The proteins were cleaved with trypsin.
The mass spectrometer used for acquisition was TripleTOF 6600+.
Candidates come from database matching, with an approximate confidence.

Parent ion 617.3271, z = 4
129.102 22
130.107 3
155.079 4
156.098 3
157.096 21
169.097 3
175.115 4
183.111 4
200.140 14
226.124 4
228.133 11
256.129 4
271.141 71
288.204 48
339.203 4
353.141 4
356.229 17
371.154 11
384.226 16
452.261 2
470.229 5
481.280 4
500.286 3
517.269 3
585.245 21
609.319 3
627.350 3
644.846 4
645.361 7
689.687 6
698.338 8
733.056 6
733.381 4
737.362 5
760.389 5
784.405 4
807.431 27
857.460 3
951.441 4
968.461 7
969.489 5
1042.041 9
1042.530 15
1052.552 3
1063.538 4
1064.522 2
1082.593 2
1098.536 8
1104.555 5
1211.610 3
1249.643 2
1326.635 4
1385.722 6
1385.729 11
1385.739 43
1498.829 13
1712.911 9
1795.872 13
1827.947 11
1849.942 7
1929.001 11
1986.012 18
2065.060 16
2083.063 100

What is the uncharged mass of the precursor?
Applying (m/z − 1.00728) × 4 yields 2465.279 Da.

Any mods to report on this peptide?
No, nothing to report.

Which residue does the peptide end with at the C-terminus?
Arginine, i.e. R.

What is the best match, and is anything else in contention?
GVNLPGTDVDLPALSEKDKNDIR (confidence 0.99)

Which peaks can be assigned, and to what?
288.204 -> y2, 517.269 -> y4, 645.361 -> y5, 760.389 -> y6, 1104.555 -> y9, 609.319 -> y10^2, 644.846 -> y11^2, 1385.739 -> y12, 1498.829 -> y13, 500.286 -> y13^3, 807.431 -> y14^2, 1712.911 -> y15, 1827.947 -> y16, 1929.001 -> y17, 1986.012 -> y18, 2083.063 -> y19, 1042.041 -> y19^2, 157.096 -> b2, 271.141 -> b3, 384.226 -> b4, 481.280 -> b5, 968.461 -> b10, 1249.643 -> b13, 627.350 -> y5-H2O, 2065.060 -> y19-H2O, 951.441 -> b10-NH3, 1063.538 -> b11-H2O, 1064.522 -> b11-NH3, 129.102 -> a2, 356.229 -> a4, 169.097 -> internal-PA, 200.140 -> internal-NL-CO, 228.133 -> internal-NL, 256.129 -> internal-PGT, 371.154 -> internal-PGTD, 470.229 -> internal-PGTDV, 130.107 -> a2 13C

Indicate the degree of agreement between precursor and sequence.
The calculated value is m/z 617.3263, and the resulting error is +1.3 ppm.

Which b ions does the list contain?
b2, b3, b4, b5, b10 and b13.

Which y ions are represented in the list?
y2, y4, y5, y6, y9, y10, y11, y12, y13, y14, y15, y16, y17, y18 and y19.

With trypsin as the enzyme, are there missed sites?
No cut occurred after K17 and K19, so the count is 2.